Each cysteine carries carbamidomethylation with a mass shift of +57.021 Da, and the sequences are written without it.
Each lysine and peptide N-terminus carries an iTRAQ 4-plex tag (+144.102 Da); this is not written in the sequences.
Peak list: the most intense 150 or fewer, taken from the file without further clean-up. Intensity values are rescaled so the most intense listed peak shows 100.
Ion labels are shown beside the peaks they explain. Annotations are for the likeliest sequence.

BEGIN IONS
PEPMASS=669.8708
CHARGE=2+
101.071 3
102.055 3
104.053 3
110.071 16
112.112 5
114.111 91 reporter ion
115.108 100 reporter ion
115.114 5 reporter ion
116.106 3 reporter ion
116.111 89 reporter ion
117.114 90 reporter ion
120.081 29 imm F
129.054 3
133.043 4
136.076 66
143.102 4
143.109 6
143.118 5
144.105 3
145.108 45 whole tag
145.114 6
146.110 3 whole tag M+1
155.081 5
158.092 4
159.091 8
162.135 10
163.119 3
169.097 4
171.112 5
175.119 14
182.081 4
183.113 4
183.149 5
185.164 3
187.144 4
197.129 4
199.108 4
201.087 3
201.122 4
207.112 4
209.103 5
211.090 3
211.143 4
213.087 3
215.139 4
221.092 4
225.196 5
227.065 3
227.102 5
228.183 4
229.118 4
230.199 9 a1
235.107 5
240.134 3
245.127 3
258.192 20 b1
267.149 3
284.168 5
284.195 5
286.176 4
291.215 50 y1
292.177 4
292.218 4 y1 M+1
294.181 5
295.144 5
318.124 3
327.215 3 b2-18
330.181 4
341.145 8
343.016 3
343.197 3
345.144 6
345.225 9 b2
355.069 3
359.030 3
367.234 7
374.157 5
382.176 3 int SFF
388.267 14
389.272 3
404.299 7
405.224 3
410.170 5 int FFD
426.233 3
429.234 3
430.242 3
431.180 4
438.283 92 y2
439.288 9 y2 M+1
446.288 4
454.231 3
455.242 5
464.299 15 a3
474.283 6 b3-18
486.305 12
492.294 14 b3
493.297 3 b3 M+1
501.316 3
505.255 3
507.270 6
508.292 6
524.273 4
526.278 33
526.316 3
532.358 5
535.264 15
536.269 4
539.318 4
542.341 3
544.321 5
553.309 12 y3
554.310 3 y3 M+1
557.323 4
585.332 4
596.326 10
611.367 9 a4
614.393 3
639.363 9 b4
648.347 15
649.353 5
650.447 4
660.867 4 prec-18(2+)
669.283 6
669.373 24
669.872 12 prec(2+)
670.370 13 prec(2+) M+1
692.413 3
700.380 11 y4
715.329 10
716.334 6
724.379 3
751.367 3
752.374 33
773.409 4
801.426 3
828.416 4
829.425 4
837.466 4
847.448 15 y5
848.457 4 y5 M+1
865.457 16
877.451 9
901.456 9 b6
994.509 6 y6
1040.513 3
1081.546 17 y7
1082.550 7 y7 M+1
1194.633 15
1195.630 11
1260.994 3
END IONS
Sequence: LSFFFDFK (99%)
Mods: only the fixed ones; Elemental formula: C63[13C]6H95N11[15N]2O14; Calculated mass: 1337.7263 Da; Protein match: Fatty acid synthase (Fasn, P19096); Stretches of unproven order: none

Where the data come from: Sample source (organism): Mus musculus. Conditions of this sample: material: sperm; itraq mix: Cmtm4 knockout and wild type. Digestion protease: trypsin. Acquired on Q Exactive.